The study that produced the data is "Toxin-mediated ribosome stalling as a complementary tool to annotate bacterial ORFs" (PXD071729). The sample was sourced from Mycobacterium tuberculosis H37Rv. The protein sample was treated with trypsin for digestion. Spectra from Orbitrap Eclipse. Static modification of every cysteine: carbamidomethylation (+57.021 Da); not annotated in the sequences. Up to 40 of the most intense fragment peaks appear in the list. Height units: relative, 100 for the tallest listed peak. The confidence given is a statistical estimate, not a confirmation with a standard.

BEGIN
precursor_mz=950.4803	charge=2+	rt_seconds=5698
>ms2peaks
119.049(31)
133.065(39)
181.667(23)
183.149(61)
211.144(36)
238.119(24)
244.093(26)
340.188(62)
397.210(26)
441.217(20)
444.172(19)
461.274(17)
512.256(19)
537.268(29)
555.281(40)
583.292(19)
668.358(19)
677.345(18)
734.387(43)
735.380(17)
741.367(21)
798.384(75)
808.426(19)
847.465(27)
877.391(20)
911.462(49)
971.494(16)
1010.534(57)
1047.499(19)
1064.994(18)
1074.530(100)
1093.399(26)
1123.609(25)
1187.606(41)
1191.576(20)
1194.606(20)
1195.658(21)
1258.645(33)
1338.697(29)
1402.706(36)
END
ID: GTPLEGSAIYLGGTAAM[+15.9949]FK [99%]
Mods: oxidation on M17
Mass error: +0.7 ppm
Intensity explained: 71%
Cleavages seen: 11 of 18
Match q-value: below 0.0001
Protein: Siderophore exporter MmpL5 (mmpL5, P9WJV1)
Order taken from the database: G1-E5, G13-T14, M17-K19
Peak labels: int(PL-CO) (183.149), int(PL) (211.144), b3-H2O (238.119), int(PLE) (340.188), int(PLEG) (397.210), y3 (441.217), int(AIYL) (461.274), y4 (512.256), b6-H2O (537.268), b6 (555.281), y5 (583.292), y8-CH4SO (734.387), y7 (741.367), y8 (798.384), b9-H2O (808.426), y9-CH4SO (847.465), y9 (911.462), b10-H2O (971.494), y10-CH4SO (1010.534), y10 (1074.530), y11-CH4SO (1123.609), y11 (1187.606), y12 (1258.645), y14 (1402.706)